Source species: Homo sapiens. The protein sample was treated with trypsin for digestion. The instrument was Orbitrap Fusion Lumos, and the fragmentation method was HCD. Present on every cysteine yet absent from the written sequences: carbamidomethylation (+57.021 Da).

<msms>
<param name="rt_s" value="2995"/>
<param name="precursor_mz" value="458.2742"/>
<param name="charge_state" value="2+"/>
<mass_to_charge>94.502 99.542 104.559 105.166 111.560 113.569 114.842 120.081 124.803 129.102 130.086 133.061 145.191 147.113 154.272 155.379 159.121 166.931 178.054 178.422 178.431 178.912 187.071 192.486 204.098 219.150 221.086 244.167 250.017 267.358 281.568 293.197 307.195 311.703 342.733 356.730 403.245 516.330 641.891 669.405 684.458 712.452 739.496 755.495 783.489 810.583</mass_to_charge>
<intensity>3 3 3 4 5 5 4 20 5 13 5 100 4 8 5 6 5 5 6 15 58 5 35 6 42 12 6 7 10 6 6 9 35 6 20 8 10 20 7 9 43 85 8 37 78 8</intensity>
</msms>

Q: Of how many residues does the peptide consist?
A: A total of 8 residues.

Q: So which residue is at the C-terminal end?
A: N (asparagine).

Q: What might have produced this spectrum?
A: FVRLPVAN
Conf.: almost certain
Other candidates: none

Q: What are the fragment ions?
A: [(120.08, "immonium F"), (133.06, "y1"), (187.07, "y2-NH3"), (204.10, "y2"), (219.15, "a2"), (307.20, "b5^2"), (356.73, "b6^2"), (403.25, "b3"), (516.33, "b4"), (669.41, "y6"), (684.46, "a6"), (712.45, "b6"), (755.50, "a7"), (783.49, "b7")]

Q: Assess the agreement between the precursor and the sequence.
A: Error +0.1 ppm vs. calculated m/z 458.2742.

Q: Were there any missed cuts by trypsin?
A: Total missed: 1 (after R3).

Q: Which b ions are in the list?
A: b3, b4, b5, b6 and b7.